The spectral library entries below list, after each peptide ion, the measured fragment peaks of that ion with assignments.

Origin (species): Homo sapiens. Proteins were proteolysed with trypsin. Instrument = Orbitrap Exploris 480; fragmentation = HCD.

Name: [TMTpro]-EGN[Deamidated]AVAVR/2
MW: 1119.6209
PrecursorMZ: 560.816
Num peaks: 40
116.070 4
143.118 5 internal AV-CO
158.092 5 y1-NH3
171.112 5 internal AV
175.119 39 y1
230.169 8
242.149 4 internal AVA
257.161 8 y2-NH3
274.187 3 y2
305.213 4 cleaved tag
323.224 6
328.197 8 y3-NH3
345.223 3 y3
406.261 3 a1
434.256 7 b1
509.288 4
515.329 100 y5
584.350 10
606.304 20 b3
612.346 7
630.355 9 y6
677.340 24 b4
687.377 16 y7
748.415 3 a5
776.408 15 b5
847.445 13 b6
873.440 4
891.462 7
942.465 4
943.467 5
946.487 4
947.485 5
948.483 10
959.491 16
960.492 26
962.501 15
963.502 26
964.504 36
965.507 41
966.508 44
Match confidence: confident

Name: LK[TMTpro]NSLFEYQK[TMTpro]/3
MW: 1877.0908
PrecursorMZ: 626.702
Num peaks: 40
110.071 17
120.081 64 imm F
136.075 61 imm Y
175.119 22
184.071 10 internal NS-H2O
202.082 9 internal NS
230.170 20
233.180 22
249.123 11 internal FE-CO
277.118 16 internal FE
305.214 48 cleaved tag
323.224 30
365.232 10 b4-H2O++
388.287 46
418.298 15
451.319 100 y1
461.303 23
494.329 13
539.314 12
546.392 30 b2
562.351 21 y2-NH3
579.377 41 y2
605.320 13
616.373 9 internal K[TMTpro]NS-H2O
634.383 11 internal K[TMTpro]NS
660.435 12 b3
686.349 12
729.455 11 b4-H2O
742.440 49 y3
747.467 23 b4
801.509 11
834.442 12
834.531 14
871.481 26 y4
1018.550 21 y5
1090.691 13
1091.687 45
1094.696 14
1096.707 28
1098.560 10
Match confidence: confident

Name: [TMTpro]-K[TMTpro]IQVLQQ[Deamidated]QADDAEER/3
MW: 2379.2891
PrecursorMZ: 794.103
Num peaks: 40
110.071 18
120.081 15
138.055 16
171.076 18
175.119 71 y1
230.170 43
304.161 39 y2
305.213 27 cleaved tag
323.224 24
369.261 22 b1++
388.287 14
411.805 14
425.803 26 b2++
451.319 18
489.832 77 b3++
504.240 79 y4
525.368 24
539.366 45 b4++
595.909 45 b5++
619.268 61 y5
659.938 37 b6++
724.459 27 b7++
730.362 23
734.295 17 y6
788.426 25 parent-NH3+++
788.489 16 b8++
805.331 27 y7
933.389 33 y8
939.033 17 b11++
1062.434 39 y9
1076.070 15
1110.082 17
1110.585 34
1113.090 100
1190.492 32 y10
1303.573 53 y11
1402.642 22 y12
1513.677 13 y13-NH3
1530.701 29 y13
1643.787 20 y14
Match confidence: confident